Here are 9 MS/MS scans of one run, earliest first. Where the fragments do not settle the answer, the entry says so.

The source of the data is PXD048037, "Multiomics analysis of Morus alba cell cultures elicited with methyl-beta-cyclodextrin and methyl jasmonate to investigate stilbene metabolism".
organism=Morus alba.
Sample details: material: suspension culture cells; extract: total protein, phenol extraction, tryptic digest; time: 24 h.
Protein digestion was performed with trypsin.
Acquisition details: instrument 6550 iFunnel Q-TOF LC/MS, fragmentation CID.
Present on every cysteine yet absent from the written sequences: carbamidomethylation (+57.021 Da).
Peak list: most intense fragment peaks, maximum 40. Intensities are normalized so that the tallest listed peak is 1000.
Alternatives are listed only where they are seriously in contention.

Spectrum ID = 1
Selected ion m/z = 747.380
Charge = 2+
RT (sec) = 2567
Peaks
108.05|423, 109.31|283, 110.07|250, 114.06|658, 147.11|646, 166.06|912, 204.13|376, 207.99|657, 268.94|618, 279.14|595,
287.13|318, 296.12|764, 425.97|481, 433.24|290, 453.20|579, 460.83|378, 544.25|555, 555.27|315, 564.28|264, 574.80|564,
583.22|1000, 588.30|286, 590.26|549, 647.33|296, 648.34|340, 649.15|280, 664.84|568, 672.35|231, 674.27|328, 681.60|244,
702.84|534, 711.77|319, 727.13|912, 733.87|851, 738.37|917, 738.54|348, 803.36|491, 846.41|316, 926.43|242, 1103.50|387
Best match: [Formyl]-HLINGHFVDAASGK
How sure: doubtful, 35%
Could also be: none of these (leaning, 65%)
Fragment ions: immonium H at 110.07; y1 at 147.11; b1 at 166.06; b2 at 279.14; y5 at 433.24; y7 at 647.33; y13^2 at 664.84; precursor-18^2 at 738.37

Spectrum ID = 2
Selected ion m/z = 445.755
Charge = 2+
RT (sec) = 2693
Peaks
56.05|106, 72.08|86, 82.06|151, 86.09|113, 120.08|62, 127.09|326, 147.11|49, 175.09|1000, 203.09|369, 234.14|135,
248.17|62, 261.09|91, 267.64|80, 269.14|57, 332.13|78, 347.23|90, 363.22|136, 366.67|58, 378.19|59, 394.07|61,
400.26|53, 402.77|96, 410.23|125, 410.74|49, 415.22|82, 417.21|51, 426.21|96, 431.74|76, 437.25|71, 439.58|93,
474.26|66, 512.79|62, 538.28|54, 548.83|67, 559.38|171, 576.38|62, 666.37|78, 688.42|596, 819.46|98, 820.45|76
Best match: MALS[Formyl]LLSK
How sure: fairly confident, 85%
Could also be: none of these (doubtful, 15%)
Calculated monoisotopic mass: 889.4943 Da
Cleavages seen: 4 of 7
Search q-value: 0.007
From protein: Xylem cysteine proteinase 1 (L484_013732, W9QLF0)
Residues whose order the peaks leave open: M1-A2, L3-L5
Fragment ions: immonium L/I at 86.09; y1 at 147.11; a2 at 175.09; b2 at 203.09; y2 at 234.14; y3 at 347.23; y6 at 688.42

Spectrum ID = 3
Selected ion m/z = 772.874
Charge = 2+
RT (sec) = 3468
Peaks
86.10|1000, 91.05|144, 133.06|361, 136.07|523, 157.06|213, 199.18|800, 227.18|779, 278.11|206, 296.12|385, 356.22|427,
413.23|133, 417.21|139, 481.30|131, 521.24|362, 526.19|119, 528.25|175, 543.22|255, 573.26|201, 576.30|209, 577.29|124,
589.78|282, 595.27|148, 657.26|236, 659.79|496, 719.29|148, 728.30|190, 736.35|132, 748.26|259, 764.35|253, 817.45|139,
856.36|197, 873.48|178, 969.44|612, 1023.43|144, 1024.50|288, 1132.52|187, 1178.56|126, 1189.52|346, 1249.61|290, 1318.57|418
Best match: LIEGYEKMSPAER with a sodium ion in place of a proton (+21.982 Da) (unlocalised)
How sure: tentative, 40%
Could also be: none of these (tentative, 60%)
Fragment ions: immonium L/I at 86.10; immonium Y at 136.07; a2 at 199.18; b2 at 227.18; b3 at 356.22; b9-18^2 at 528.25; b5 at 576.30; y10^2 at 595.27; y11^2 at 659.79; y8 at 969.44; y10 at 1189.52; y11 at 1318.57

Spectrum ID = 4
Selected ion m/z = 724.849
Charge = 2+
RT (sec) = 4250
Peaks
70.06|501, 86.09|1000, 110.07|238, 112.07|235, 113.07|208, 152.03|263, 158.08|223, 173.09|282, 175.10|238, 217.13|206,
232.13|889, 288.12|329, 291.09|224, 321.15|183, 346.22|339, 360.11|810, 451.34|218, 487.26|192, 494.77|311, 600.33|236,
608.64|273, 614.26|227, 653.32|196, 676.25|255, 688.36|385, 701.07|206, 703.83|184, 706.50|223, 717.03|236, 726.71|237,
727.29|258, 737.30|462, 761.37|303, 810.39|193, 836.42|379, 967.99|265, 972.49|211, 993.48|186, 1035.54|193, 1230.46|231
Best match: [Formyl]-DFSVHFPSELSR
How sure: doubtful, 25%
Could also be: none of these (leaning, 75%)
Fragment ions: immonium P at 70.06; immonium L/I at 86.09; immonium H at 110.07; b3-18 at 360.11; y4-17 at 487.26; b5 at 614.26; y6 at 688.36; y8 at 972.49

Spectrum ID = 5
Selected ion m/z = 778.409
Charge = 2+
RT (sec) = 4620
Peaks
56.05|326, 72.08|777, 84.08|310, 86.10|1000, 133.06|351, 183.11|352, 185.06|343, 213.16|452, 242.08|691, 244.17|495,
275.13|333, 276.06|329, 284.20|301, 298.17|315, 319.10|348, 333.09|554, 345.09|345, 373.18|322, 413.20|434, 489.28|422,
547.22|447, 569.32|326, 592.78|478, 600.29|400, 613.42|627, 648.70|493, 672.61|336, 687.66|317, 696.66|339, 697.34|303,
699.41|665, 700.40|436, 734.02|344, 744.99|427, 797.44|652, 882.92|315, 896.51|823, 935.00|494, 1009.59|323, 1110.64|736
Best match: DCGLTIVLS[Formyl]PEVPK
How sure: fairly confident, 85%
Could also be: none of these (doubtful, 15%)
Calculated monoisotopic mass: 1554.7963 Da
Cleavages seen: 7 of 13
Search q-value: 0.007
Residues whose order the peaks leave open: D1-G3, L8-S9, P10-V12, P13-K14
Fragment ions: immonium V at 72.08; immonium L/I at 86.10; y2 at 244.17; b3 at 333.09; b5 at 547.22; y5 at 569.32; y7 at 797.44; y8 at 896.51; y9 at 1009.59; y10 at 1110.64

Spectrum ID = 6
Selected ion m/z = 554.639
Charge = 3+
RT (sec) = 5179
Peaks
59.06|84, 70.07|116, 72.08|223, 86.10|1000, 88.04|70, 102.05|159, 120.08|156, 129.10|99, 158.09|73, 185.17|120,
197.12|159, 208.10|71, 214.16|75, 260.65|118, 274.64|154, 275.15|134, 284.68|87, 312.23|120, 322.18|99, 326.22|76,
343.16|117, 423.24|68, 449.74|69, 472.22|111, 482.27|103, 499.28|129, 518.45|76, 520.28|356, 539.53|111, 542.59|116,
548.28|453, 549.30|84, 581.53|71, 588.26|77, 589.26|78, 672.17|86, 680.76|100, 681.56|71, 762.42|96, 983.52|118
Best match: VLVVCSELT[Formyl]IPTFR
How sure: doubtful, 20%
Could also be: VLVVCSELTIPT[Formyl]FR (doubtful, 10%); none of these (leaning, 70%)
Fragment ions for the first candidate: immonium P at 70.07; immonium V at 72.08; immonium L/I at 86.10; immonium E at 102.05; immonium F at 120.08; y1-17 at 158.09; a2 at 185.17; y4^2 at 260.65; b3 at 312.23; y2 at 322.18; y3 at 423.24; y4 at 520.28; y6 at 762.42

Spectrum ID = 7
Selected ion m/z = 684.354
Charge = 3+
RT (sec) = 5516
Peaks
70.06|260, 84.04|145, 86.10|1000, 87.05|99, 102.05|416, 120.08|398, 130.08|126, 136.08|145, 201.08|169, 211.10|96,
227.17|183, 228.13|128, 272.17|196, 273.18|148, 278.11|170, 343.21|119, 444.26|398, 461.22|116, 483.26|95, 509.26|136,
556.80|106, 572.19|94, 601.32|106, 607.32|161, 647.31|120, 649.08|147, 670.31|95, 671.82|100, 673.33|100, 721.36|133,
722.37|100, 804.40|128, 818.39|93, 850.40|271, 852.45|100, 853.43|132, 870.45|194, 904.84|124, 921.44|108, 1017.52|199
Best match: no reliable match

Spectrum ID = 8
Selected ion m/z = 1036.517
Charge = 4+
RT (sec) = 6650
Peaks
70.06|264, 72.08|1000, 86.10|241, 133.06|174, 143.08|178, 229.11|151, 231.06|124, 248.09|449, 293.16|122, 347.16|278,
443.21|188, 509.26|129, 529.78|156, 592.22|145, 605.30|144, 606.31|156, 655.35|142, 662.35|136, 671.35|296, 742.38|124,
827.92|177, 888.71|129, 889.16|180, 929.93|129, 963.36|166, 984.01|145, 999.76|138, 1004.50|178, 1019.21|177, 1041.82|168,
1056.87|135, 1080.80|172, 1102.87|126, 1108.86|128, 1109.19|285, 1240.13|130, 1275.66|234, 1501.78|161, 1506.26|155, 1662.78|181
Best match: FRSDVPQGGLANVAATVMN[Deamidated]LHGLEAPSNYETTLIEVVDN
How sure: doubtful, 35%
Could also be: FRSDVPQGGLANVAATVMNLHGLEAPSN[Deamidated]YETTLIEVVDN (doubtful, 5%); none of these (tentative, 60%)
Fragment ions for the first candidate: immonium P at 70.06; immonium V at 72.08; immonium L/I at 86.10; y1 at 133.06; int. AA at 143.08; y2-17 at 231.06; y2 at 248.09; y3 at 347.16; b5 at 605.30; b13-18^2 at 662.35; b13^2 at 671.35; b15^2 at 742.38; b29^3 at 1004.50; b24^2 at 1240.13; b25^2 at 1275.66; b29^2 at 1506.26; b32-18^2 at 1662.78

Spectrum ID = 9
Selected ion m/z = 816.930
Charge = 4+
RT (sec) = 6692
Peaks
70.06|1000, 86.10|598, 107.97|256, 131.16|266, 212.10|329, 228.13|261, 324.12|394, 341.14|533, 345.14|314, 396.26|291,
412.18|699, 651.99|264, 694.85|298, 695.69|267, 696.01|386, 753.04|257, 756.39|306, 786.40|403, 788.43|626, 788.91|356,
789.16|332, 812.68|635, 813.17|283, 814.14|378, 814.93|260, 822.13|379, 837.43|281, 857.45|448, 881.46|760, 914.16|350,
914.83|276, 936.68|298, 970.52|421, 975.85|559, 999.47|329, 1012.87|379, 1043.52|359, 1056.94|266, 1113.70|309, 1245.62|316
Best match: NPEALVLEAIHSAGYAGALANPLLAPESAINR and a sodium ion in place of a proton (+21.982 Da), position not fixed by the fragments
How sure: tentative, 40%
Could also be: none of these (tentative, 60%)
Fragment ions: immonium P at 70.06; immonium L/I at 86.10; b2 at 212.10; b3-17 at 324.12; b3 at 341.14; b4 at 412.18; y7 at 786.40; precursor-17^4 at 812.68; y8 at 857.45; y27^3 at 914.16; y9 at 970.52